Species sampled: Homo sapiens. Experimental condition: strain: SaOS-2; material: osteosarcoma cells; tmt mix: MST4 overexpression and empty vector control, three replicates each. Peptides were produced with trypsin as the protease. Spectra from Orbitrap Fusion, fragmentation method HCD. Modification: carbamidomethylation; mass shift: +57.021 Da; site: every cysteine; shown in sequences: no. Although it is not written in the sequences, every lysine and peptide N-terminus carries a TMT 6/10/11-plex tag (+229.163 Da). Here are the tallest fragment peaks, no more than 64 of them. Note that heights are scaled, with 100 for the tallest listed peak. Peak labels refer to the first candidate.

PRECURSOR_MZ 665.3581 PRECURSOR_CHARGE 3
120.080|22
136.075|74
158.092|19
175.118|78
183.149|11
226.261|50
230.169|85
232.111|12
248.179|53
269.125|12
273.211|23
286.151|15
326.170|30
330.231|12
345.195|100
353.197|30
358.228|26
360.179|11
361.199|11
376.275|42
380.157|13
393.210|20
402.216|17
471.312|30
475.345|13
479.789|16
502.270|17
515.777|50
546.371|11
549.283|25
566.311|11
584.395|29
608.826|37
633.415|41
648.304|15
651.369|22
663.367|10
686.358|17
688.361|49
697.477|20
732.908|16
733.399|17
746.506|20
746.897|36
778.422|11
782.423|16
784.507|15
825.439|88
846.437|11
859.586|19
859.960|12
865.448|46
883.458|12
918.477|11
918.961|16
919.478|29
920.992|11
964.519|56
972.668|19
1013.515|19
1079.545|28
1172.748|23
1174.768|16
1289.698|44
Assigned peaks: y1 (175.118) | y4 (502.270) | y6 (778.422) | y7 (865.448) | y8 (964.519) | y9 (1079.545) | y14 2+ (825.439) | b1 (345.195) | b2 (402.216) | b3 (549.283) | b4 2+ (353.197) | b7 2+ (515.777) | b9 2+ (608.826) | b11 2+ (746.897) | b12 2+ (782.423) | b13 2+ (846.437) | y1-NH3 (158.092) | y2-NH3 (286.151) | y5-NH3 (648.304) | b4-NH3 (688.361) | b5-NH3 2+ (393.210) | b7-NH3 (1013.515) | internal PLD (326.170) | internal GFR (361.199) | imm(F) (120.080) | imm(Y) (136.075) | whole tag (230.169)
Hits:
#1 N[Deamidated]GFRPLDVSLYAQQR (0.99)
PTMs: deamidation on N1
Monoisotopic mass: 1993.0584 Da
Mass error: -3.0 ppm
Share of listed intensity explained: 57%
Bond coverage: 12 of 14
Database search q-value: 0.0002
Protein match: La-related protein 4B (LARP4B, Q92615)
Residues: 322-336
Taxon: Homo sapiens
Observed mass: 1993.052 Da
Stretches of unproven order: P5-L6, L10-Y11